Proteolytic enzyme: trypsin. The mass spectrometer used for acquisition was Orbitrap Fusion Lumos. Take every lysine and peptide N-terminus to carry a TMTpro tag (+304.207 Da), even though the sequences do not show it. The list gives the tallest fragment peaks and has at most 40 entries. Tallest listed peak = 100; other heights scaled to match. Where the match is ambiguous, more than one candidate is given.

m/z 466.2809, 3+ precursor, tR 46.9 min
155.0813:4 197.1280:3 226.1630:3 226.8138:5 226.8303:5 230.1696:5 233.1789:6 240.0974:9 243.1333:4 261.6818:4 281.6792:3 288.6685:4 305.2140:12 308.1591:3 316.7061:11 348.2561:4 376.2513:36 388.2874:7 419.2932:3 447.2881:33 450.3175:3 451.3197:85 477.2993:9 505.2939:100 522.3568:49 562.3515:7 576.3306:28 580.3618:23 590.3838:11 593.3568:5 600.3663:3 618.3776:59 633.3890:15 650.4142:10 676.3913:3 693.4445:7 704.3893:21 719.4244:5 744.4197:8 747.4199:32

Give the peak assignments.
505.2939 (b2), 451.3197 (y1), 618.3776 (b3), 522.3568 (y2), 376.2513 (b1), 747.4199 (b4), 633.3890 (y3-NH3), 305.2140 (tag ion), 590.3838 (a3), 650.4142 (y3), 477.2993 (a2), 719.4244 (a4), 348.2561 (a1), 261.6818 (y2++), 243.1333 (int(EL)), 226.1630 (y1++), 600.3663 (b3-H2O)

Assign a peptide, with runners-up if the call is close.
AELEQAK
Reliability: highly likely, 95%
Could also be: none in contention